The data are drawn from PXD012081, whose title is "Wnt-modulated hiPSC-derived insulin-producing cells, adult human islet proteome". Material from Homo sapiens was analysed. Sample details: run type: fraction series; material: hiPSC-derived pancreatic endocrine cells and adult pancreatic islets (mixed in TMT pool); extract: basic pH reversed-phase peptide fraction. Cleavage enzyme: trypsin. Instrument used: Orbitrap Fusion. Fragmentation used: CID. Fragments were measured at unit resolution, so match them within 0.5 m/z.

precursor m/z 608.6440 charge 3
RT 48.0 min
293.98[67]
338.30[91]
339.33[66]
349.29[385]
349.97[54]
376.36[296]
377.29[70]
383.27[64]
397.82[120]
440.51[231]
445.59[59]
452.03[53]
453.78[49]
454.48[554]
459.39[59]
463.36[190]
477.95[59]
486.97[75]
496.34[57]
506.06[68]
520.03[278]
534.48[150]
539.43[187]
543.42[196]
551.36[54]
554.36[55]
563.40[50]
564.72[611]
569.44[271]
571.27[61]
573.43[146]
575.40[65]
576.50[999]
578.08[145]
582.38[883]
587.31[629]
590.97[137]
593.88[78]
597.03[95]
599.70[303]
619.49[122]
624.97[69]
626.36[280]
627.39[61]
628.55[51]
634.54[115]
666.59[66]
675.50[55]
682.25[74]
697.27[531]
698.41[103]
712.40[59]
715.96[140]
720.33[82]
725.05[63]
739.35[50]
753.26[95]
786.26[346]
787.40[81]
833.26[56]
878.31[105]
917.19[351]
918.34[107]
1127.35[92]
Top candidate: [+229.1629]-DSHQPIMC[+57.0215]SYK[+229.1629] - 0.99
PTMs: a TMT 6/10/11-plex tag on the N-terminus, carbamidomethylation on C8 and a TMT 6/10/11-plex tag on K11
Elemental formula: C73[13C]8H128N18[15N]2O23S2
Precursor mass error: -0.5 ppm
Share of listed intensity explained: 50%
Bond coverage: 8 of 10
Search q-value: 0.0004
Protein match: Cytoplasmic phosphatidylinositol transfer protein 1 (PITPNC1, Q9UKF7)
Location: 175-185
Taxon: Homo sapiens
Precursor neutral mass: 1822.910 Da
Residues whose order the peaks leave open: D1-H3
Ions assigned:
b4^2	349.29
y1	376.36
y1 iso1	377.29
b5^2	397.82
b6^2	454.48
b7^2	520.03
y2	539.43
b3-H2O	551.36
y7^2	564.72
b3	569.44
b8-H2O^2	590.97
b8^2	599.70
y8-H2O^2	619.49
y3	626.36
y3 iso1	627.39
b9-H2O^2	634.54
b4 or y9^2	697.27
b10-H2O^2	715.96
b10^2	725.05
y4	786.26
y4 iso1	787.40
y5	917.19
y5 iso1	918.34
y7	1127.35